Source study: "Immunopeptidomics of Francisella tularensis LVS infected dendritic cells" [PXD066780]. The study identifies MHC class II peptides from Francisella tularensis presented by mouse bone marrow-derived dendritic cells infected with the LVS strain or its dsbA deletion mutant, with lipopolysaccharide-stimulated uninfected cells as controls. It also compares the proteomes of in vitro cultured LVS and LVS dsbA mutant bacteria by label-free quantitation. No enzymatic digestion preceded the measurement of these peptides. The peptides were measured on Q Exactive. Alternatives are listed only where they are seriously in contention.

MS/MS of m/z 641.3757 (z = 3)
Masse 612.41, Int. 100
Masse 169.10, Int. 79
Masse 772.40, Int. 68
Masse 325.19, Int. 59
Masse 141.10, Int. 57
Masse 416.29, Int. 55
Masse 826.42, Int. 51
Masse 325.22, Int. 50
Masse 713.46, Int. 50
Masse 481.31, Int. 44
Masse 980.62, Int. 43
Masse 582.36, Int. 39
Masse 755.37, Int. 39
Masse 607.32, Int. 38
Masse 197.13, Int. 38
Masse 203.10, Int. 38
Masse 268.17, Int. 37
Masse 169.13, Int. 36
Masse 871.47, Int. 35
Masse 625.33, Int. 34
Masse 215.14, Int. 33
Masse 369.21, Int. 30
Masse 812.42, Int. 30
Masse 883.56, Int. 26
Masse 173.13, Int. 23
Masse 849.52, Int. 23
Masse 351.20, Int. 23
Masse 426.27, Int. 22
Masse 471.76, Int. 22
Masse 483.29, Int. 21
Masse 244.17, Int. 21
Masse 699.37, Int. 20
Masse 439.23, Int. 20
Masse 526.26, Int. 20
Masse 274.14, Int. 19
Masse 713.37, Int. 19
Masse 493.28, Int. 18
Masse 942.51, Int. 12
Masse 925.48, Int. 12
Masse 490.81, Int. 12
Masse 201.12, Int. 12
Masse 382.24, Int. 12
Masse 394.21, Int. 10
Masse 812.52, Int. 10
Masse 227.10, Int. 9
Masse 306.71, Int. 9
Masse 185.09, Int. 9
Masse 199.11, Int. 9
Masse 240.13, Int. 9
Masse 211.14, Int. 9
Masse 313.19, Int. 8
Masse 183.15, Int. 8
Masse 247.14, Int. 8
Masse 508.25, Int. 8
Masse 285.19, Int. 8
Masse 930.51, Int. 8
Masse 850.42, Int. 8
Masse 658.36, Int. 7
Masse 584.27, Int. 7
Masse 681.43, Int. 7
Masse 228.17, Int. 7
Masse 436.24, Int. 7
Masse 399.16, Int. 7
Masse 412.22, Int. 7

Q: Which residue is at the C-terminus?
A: L/I (leucine or isoleucine).

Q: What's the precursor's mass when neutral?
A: 1921.105 Da, the result of (m/z minus 1.00728) times 3.

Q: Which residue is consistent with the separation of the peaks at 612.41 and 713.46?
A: Subtraction gives 101.05, which matches the residue mass of threonine (T) (101.05).

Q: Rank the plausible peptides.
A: NPLNSVFVAPAVTPVKGVL [near certain]

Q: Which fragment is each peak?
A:
- 141.10: internal AP-CO
- 169.10: internal AP
- 169.13: internal PV-CO
- 173.13: internal VT-CO
- 183.15: internal PL-CO
- 197.13: internal PV
- 199.11: internal TP
- 201.12: internal VT
- 211.14: internal PL
- 228.17: internal VK
- 240.13: internal APA
- 247.14: internal VF
- 268.17: internal VAP
- 285.19: internal VKG
- 306.71: y6++
- 325.19: b3+
- 325.22: internal PVK
- 369.21: internal PAVT
- 382.24: internal PVKG
- 412.22: internal PLNS
- 416.29: y4+
- 426.27: internal TPVK
- 439.23: b4+
- 481.31: internal PVKGV
- 490.81: y10++
- 508.25: b5-H2O+
- 526.26: b5+
- 607.32: b6-H2O+
- 612.41: y6+
- 625.33: b6+
- 658.36: internal PLNSVF
- 713.46: y7+
- 755.37: b7-NH3+
- 772.40: b7+
- 812.52: y8+
- 871.47: b8+
- 883.56: y9+
- 925.48: b9-NH3+
- 942.51: b9+
- 980.62: y10+

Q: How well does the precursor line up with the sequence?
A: Using the theoretical m/z of 641.3752, one obtains an error of +0.8 ppm.

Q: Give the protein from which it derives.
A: Cyclic GMP-AMP phosphodiesterase SMPDL3A (Smpdl3a, P70158, Mus musculus), residues 305 to 323.

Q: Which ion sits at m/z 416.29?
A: m/z 416.29 is due to y4+, that is, the last 4 residues (KGVL), charge 1+.

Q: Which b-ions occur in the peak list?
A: b3, b4, b5, b6, b7, b8 and b9.